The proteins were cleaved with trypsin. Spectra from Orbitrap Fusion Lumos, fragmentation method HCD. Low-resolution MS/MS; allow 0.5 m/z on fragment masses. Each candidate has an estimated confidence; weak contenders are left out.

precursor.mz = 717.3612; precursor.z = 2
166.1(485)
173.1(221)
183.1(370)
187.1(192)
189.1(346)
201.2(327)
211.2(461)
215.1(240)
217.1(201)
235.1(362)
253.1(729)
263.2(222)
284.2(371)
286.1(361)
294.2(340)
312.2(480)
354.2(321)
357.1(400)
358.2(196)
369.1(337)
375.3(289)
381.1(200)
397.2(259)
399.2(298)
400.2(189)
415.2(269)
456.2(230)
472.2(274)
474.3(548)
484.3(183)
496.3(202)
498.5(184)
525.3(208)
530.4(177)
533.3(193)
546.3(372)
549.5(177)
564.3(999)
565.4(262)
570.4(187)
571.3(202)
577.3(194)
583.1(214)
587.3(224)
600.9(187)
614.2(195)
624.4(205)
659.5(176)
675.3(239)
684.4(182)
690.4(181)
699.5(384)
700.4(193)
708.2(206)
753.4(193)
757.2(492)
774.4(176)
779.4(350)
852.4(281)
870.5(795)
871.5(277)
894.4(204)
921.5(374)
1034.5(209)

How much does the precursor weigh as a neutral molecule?
1432.708 Da, the result of (m/z minus 1.00728) times 2.

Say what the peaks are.
y1 at 166.1, b2 at 187.1, y2 at 253.1, y3 at 354.2, b5-18 at 456.2, b5 at 474.3, y5 at 564.3, y5 isotope at 565.4, b6 at 571.3, b8 at 757.2, y7-18 at 774.4, b9-18 at 852.4, b9 at 870.5, b9 isotope at 871.5

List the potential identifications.
VSADTPADIPLTSF - 99%